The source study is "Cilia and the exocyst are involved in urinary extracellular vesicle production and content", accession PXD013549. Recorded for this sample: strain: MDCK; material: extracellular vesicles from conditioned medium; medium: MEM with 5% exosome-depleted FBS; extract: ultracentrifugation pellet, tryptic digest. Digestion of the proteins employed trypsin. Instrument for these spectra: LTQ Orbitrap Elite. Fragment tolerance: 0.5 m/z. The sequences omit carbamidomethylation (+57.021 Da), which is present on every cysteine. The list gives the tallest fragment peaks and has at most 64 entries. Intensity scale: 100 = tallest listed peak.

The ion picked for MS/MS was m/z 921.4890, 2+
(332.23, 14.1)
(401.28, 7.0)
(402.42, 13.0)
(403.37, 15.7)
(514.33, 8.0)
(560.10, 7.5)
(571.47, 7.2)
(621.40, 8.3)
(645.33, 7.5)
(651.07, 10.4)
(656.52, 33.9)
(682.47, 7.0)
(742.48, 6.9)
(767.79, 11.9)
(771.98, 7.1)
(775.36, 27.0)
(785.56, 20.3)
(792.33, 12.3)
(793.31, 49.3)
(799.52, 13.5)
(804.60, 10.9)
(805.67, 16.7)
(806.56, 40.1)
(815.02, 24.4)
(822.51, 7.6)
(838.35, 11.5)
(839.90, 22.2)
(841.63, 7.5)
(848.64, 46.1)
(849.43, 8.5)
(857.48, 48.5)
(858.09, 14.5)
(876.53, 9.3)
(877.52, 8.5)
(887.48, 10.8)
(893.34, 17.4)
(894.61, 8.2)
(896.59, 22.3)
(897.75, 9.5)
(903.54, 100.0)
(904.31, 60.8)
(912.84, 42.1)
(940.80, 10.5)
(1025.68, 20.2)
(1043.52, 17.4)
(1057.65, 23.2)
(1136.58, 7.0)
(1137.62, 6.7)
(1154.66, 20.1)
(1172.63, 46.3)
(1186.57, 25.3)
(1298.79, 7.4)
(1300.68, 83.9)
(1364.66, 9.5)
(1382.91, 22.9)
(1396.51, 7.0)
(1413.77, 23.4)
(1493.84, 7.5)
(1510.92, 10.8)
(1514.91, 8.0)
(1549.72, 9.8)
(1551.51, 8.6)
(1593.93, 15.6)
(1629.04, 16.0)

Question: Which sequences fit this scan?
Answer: NVNTLKEEEEPVKGQK (firm, 99%)

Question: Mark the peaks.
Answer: 332.23 is y3, 656.52 is y6, 785.56 is y7, 1043.52 is y9, 1172.63 is y10, 1300.68 is y11, 651.07 is y11 2+, 1413.77 is y12, 1514.91 is y13, 1629.04 is y14, 815.02 is y14 2+, 799.52 is b7, 1057.65 is b9, 1186.57 is b10, 1382.91 is b12, 1510.92 is b13, 848.64 is b15 2+, 896.59 is y8-H2O, 1025.68 is y9-H2O, 1154.66 is y10-H2O, 1364.66 is b12-H2O, 1493.84 is b13-NH3, 1549.72 is b14-H2O, 401.28 is a4, 514.33 is a5, 912.84 is parent-H2O 2+, 897.75 is y8-H2O isotope

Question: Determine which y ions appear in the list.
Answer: y3, y6, y7, y9, y10, y11, y12, y13 and y14.

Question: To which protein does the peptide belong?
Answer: Multidrug resistance-associated protein 1 (ABCC2, A0A8C0T222), residues 934 to 949 (not unique: other genes encoding it, 1).

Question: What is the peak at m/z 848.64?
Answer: m/z 848.64 = b15 2+; the first 15 residues (NVNTLKEEEEPVKGQ), charge 2+.